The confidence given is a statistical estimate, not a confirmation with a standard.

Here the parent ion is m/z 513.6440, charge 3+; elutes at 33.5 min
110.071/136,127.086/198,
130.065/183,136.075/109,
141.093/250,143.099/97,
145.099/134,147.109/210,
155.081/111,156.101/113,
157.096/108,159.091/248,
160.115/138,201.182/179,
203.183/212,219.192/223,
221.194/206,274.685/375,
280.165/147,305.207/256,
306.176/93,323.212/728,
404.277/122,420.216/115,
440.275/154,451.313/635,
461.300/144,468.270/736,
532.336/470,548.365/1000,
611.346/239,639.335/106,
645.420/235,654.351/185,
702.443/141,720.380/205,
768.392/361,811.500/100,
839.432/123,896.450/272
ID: [iTRAQ8plex]-VGAPLSVC[Carbamidomethyl]K[iTRAQ8plex]
Confidence in the match: 98%
Other possibilities: n/a
Mods: an iTRAQ 8-plex tag on the N-terminus, carbamidomethylation on C8 and an iTRAQ 8-plex tag on K9
Chemical formula: C54[13C]14H119N17[15N]2O18S
Precursor mass error: -0.6 ppm
Intensity explained: 18%
Bonds covered: 5 of 8
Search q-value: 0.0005
Species: Penaeus vannamei
Residues whose order the peaks leave open: P4-V7
Identified fragments:
* 451.313 = y1
* 532.336 = b3
* 611.346 = y2
* 461.300 = b2
* 404.277 = b1
* 811.500 = b6-H2O
* 306.176 = y2^2+
Apparently also in the isolation window: [iTRAQ8plex]-YWNAGPPK[iTRAQ8plex] (3+, m/z 514.29): y2 548.365, y3 645.420, b2 654.351, y4 702.443, b3 768.392, b4 839.432, b5 896.450

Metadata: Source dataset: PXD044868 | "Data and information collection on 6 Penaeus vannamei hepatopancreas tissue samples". Sample from Penaeus vannamei. The sample: material: hepatopancreas; treatment: white spot syndrome virus infection; time: 12 h post infection. Peptides were generated by digestion with trypsin. Note that the instrument was Q Exactive HF.